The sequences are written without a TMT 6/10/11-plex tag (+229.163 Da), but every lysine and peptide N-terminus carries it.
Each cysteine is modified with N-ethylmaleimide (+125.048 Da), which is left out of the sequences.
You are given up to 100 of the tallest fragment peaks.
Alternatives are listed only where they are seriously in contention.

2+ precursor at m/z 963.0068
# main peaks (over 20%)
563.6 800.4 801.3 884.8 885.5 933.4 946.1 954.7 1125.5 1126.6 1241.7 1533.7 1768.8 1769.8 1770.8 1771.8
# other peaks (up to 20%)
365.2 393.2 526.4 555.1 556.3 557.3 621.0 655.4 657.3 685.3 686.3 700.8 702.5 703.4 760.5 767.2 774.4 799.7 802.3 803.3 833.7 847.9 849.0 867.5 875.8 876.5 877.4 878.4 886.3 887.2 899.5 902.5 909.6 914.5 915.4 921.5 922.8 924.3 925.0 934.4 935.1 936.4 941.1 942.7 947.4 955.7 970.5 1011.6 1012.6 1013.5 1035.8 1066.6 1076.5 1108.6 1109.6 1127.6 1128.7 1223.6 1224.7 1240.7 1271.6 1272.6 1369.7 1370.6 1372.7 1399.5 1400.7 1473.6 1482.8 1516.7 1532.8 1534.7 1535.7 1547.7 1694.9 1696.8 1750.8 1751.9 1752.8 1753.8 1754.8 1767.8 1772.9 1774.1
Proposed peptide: YYEDNKQFFGR
Certainty: firm
Chemical formula: C84[13C]8H131N19[15N]2O24; Intensity explained: 25%; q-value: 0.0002; Source protein: NADH dehydrogenase [ubiquinone] 1 alpha subcomplex subunit 12 (Ndufa12, Q7TMF3); Residues the ladder does not order: F8-G10
Fragment annotation: a1 at 365.2, b1 at 393.2, y4 at 526.4, b2 at 556.3, b2 isotope at 557.3, y7++ at 563.6, a3 at 657.3, b3 at 685.3, b3 isotope at 686.3, y10++ at 767.2, b4 at 800.4, b5 at 914.5, y6 at 1011.6, y7-NH3 at 1108.6, y7 at 1125.5, y8-NH3 at 1223.6, y8-NH3 isotope at 1224.7, y8 at 1240.7, b6 at 1271.6, y9 at 1369.7, y10 at 1532.8, b10 at 1750.8

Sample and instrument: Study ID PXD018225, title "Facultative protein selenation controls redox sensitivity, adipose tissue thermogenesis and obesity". Sample species: Mus musculus. Digestion of the proteins employed trypsin. The fragmentation method was CID, and the measurements were made on LTQ Orbitrap Velos. The fragment scans are low resolution (about ±0.5 m/z).